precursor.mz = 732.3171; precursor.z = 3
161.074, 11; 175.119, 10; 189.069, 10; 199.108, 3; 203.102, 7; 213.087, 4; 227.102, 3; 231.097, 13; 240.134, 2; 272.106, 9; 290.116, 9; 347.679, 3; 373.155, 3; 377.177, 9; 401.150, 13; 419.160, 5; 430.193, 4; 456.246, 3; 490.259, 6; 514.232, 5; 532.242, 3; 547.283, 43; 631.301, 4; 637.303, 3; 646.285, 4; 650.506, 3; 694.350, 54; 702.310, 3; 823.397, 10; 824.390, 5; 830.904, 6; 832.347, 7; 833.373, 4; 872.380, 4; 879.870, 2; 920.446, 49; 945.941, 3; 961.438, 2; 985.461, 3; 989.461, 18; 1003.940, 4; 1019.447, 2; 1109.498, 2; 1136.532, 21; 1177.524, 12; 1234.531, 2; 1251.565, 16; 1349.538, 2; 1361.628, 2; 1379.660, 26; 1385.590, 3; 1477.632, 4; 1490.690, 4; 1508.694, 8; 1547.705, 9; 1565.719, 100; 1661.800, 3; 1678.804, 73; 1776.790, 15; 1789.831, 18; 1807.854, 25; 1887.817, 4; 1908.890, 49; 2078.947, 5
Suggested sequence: GMTELGEKDFS[+79.9663]PEFGLSDR - high, 99%
Calculated monoisotopic mass: 2193.9290 Da | Precursor error: +0.2 ppm | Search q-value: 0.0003
Assigned peaks: 161.074: a2, 175.119: y1, 189.069: b2, 199.108: int PE-CO, 203.102: int TE-CO, 213.087: int TE-H2O, 227.102: int PE, 231.097: int TE, 272.106: b3-H2O, 290.116: b3, 347.679: y6²⁺, 377.177: y3, 401.150: b4-H2O, 419.160: b4, 430.193: int GEKD, 490.259: y4, 514.232: b5-H2O, 532.242: b5, 547.283: y5, 694.350: y6, 702.310: b13-H3PO4²⁺, 823.397: y7, 832.347: y14²⁺, 920.446: y8, 961.438: b9, 989.461: y9-H3PO4, 1003.940: y17²⁺, 1136.532: y10-H3PO4, 1177.524: b11-H3PO4, 1251.565: y11-H3PO4, 1349.538: y11, 1379.660: y12-H3PO4, 1477.632: y12, 1508.694: y13-H3PO4, 1565.719: y14-H3PO4, 1678.804: y15-H3PO4, 1776.790: y15, 1908.890: y17-H3PO4

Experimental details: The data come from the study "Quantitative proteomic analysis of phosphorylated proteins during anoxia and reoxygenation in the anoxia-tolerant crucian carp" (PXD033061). This sample is of Carassius carassius origin. Sample details: material: brain; extract: phosphopeptides (TiO2 enrichment). Proteins were subjected to digestion with trypsin. Note that the instrument was Q Exactive.